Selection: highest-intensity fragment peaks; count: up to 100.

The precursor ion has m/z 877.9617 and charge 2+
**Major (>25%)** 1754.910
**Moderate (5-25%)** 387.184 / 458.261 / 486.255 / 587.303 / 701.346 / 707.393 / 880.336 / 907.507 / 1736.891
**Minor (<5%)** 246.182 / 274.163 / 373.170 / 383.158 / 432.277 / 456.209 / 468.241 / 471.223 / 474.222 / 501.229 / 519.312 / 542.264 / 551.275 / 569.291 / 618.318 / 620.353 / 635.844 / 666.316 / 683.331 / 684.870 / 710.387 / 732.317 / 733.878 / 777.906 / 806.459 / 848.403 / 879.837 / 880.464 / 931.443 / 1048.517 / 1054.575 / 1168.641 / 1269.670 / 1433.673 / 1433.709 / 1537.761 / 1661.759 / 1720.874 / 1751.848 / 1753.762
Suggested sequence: LSADVTNFTVSTSSVVK
Match probability: 99%
Mods: none
Chemical formula: C76H127N19O28
Theoretical neutral mass: 1753.9098 Da
Precursor mass error: -0.5 ppm
Backbone bonds with an ion: 12 of 16
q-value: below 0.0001
From protein: Aspartate carbamoyltransferase catalytic subunit (pyrB, B2ULR3)
Protein's organism: Akkermansia muciniphila
Measured neutral mass: 1753.909 Da
Stretches of unproven order: L1-S2, A3-D4, S14-V15, V16-K17
Fragment matches:
246.182 → y2+
373.170 → internal SADV
387.184 → b4+
432.277 → y4+
458.261 → a5+
468.241 → b5-H2O+
486.255 → b5+
519.312 → y5+
569.291 → b6-H2O+
587.303 → b6+
620.353 → y6+
683.331 → b7-H2O+
684.870 → y13++
701.346 → b7+
707.393 → y7+
733.878 → y14-NH3++
777.906 → y15++
806.459 → y8+
848.403 → b8+
907.507 → y9+
931.443 → b9-H2O+
1048.517 → b10+
1054.575 → y10+
1269.670 → y12+
1537.761 → y15-NH3+
1754.910 → prec+

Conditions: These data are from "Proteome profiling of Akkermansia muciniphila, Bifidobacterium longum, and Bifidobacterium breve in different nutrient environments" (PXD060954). Sample source (organism): Akkermansia muciniphila ATCC BAA-835. The sample: strain: ATCC BAA-835; treatment: monoculture; medium: BHI base medium; material: cell pellet; time: 24 h. Digestion was done with trypsin. The experiment used timsTOF Pro as its mass spectrometer.